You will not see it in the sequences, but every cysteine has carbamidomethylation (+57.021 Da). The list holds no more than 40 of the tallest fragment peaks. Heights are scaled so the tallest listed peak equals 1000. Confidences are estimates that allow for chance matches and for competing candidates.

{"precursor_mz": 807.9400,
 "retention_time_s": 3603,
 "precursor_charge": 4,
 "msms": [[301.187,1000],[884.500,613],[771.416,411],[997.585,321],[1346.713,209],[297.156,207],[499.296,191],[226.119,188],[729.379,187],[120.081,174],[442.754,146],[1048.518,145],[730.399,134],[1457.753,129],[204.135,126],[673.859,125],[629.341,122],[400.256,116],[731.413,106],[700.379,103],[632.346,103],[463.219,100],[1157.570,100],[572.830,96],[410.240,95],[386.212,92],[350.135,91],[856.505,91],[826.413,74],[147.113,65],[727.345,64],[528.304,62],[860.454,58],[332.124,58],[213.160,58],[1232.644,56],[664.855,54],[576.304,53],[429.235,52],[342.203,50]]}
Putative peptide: RFPLDAAIIFSDILVVPQALGMEVTMVPGK with an M+1 precursor
Confidence: 90%
Runners-up: none found
PTMs: none
Chemical formula: C149H243N35O40S2
Calculated mass: 3226.7498 Da
From protein: Uroporphyrinogen decarboxylase (UROD, P06132)
Taxon: Homo sapiens
Stretches of unproven order: R1-D5, S11-D12, L14-V16, P17-Q18, A19-L20, G21-M22, T25-M26
Assignments:
y3 301.187
b8 884.500
b7 771.416
b9 997.585
b12 1346.713
internal PQA 297.156
b9++ 499.296
internal PQ 226.119
y14++ 729.379
imm(F) 120.081
b8++ 442.754
y10 1048.518
b13++ 730.399
y14 1457.753
y2 204.135
b12++ 673.859
b5 629.341
y4 400.256
y7 731.413
b6 700.379
y6 632.346
internal IFSD 463.219
b10++ 572.830
internal PQAL 410.240
b7++ 386.212
internal FSD 350.135
a8 856.505
y1 147.113
y8 860.454
internal FSD-H2O 332.124
internal LV 213.160
y12 1232.644
b12-H2O++ 664.855
internal SDIL 429.235
internal DIL 342.203

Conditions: The sample was prepared from Homo sapiens. Proteolytic enzyme: trypsin. The fragmentation method was HCD.